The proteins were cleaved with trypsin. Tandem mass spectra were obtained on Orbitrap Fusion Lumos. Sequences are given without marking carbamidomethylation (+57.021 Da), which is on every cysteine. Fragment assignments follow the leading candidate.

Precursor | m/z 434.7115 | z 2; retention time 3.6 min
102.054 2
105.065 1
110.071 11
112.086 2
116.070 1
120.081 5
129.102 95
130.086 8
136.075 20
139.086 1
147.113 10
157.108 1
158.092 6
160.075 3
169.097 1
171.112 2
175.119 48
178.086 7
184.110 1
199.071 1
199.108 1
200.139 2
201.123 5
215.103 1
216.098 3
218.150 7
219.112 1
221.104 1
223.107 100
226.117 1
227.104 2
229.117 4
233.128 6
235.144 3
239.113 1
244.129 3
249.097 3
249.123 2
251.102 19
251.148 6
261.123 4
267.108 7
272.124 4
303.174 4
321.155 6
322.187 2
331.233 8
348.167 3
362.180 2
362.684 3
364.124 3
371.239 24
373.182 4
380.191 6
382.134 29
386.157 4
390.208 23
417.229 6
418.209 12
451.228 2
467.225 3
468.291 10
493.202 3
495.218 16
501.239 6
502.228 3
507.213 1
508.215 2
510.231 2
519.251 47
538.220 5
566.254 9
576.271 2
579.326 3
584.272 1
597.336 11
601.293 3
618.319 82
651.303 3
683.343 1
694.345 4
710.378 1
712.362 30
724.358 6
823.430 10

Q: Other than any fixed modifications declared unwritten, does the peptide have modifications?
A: No modification to report.

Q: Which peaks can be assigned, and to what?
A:
immonium E 102.054
immonium R-NH3 112.086
immonium Y 136.075
y1-H2O 157.108
y1-NH3 158.092
y1 175.119
int. VE-CO 201.123
int. SQ 216.098
a2 223.107
int. VE 229.117
b2 251.102
y2 303.174
y3-NH3 373.182
y3 390.208
y4-H2O 501.239
y4-NH3 502.228
y4 519.251
y5-NH3 601.293
y5 618.319

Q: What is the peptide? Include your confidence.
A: SYVESQR, probability 98%

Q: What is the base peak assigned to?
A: That's a2 at m/z 223.107, in other words the first 2 residues (SY), charge 1+, minus CO.

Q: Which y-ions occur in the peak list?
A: y1, y2, y3, y4 and y5.

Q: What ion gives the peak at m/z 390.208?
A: The peak at m/z 390.208 is y3: the last 3 residues (SQR), charge 1+.

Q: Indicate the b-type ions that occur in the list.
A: b2.